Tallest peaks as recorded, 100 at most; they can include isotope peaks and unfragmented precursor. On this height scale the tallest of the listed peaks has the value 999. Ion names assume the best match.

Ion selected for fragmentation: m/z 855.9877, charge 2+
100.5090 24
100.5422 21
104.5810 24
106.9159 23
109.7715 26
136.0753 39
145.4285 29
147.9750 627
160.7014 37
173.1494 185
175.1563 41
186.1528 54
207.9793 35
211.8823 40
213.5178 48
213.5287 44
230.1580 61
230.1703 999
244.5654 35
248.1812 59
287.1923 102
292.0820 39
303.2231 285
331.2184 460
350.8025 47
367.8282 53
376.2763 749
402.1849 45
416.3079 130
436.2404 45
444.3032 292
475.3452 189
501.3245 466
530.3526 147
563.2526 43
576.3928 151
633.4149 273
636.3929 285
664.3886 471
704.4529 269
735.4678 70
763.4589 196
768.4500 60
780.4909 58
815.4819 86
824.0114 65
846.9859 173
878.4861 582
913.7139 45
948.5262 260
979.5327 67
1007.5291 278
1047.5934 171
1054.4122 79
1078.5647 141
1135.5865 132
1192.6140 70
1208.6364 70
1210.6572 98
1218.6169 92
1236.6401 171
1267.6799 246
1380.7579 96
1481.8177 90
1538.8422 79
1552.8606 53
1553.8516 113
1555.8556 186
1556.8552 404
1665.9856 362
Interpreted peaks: 376.2763 is y1; 475.3452 is y2; 576.3928 is y3; 633.4149 is y4; 704.4529 is y5; 948.5262 is y7; 1047.5934 is y8; 1210.6572 is y9; 1267.6799 is y10; 1380.7579 is y11; 331.2184 is b1; 444.3032 is b2; 501.3245 is b3; 664.3886 is b4; 763.4589 is b5; 878.4861 is b6; 1007.5291 is b7; 1078.5647 is b8; 1135.5865 is b9; 1236.6401 is b10; 815.4819 is y6-H2O; 1218.6169 is b10-H2O; 303.2231 is a1; 416.3079 is a2; 636.3929 is a4; 979.5327 is a7; 1208.6364 is a10; 846.9859 is parent-H2O^2+; 136.0753 is Y immonium; 230.1703 is intact tag
Call: [+229.1629]-TLGYVDEAGTVK[+229.1629]
Chance of being right: 99%
Mods: a TMT 6/10/11-plex tag on the N-terminus and a TMT 6/10/11-plex tag on K12 | Formula: C71[13C]8H129N15[15N]2O24 | Explained intensity: 68% | Backbone bonds with an ion: 11 of 11 | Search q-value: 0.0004 | Organism: Canis lupus | Observed mass: 1709.961 Da | Residues the ladder does not order: none

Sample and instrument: The biological source of the sample is Canis lupus familiaris. Sample details: strain: MDCK-II. Digested with trypsin. Instrument of acquisition: Orbitrap Fusion Lumos.